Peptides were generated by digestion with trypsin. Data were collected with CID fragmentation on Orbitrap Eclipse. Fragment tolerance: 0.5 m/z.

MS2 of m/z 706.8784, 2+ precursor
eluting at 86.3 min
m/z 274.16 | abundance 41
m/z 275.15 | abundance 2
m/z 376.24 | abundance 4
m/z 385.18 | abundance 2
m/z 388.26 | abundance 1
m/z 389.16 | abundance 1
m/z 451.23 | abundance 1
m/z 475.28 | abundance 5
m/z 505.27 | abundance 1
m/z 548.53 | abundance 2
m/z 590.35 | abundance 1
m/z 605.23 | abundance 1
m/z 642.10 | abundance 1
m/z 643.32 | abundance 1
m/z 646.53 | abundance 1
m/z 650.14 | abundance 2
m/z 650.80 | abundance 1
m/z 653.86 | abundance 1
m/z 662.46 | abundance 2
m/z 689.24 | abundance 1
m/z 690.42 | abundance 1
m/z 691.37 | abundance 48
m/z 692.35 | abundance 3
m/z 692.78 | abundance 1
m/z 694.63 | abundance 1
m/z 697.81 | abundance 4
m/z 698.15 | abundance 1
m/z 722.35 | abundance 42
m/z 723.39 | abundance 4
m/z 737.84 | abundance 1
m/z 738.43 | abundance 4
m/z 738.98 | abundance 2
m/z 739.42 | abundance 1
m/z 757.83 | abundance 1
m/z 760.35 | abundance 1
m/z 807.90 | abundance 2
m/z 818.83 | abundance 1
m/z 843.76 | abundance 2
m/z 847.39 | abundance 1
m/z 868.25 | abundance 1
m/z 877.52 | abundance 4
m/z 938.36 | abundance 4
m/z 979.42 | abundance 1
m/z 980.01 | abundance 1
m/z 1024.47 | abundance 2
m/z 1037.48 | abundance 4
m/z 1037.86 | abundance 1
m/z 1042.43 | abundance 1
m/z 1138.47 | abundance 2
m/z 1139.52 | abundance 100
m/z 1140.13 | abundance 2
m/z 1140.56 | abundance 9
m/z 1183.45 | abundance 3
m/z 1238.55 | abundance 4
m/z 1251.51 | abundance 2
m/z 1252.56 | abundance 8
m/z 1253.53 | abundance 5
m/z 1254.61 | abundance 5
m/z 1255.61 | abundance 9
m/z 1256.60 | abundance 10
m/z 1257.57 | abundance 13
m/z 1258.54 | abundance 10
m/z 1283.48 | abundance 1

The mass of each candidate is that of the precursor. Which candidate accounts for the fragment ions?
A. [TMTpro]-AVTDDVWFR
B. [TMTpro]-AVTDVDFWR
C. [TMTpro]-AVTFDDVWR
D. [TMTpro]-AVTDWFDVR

D. How many b and y ions does each candidate match? 7 for A, 7 for B, 7 for C and 12 for D.

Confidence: 99%
Ion assignments: 1139.52: b7 | 691.37: b4 | 722.35: y5 | 274.16: y2 | 475.28: b2 | 938.36: y7 | 1037.48: y8 | 877.52: b5 | 697.81: p-H2O++ | 723.39: y5 isotope | 376.24: b1 | 1238.55: b8 | 692.35: b4 isotope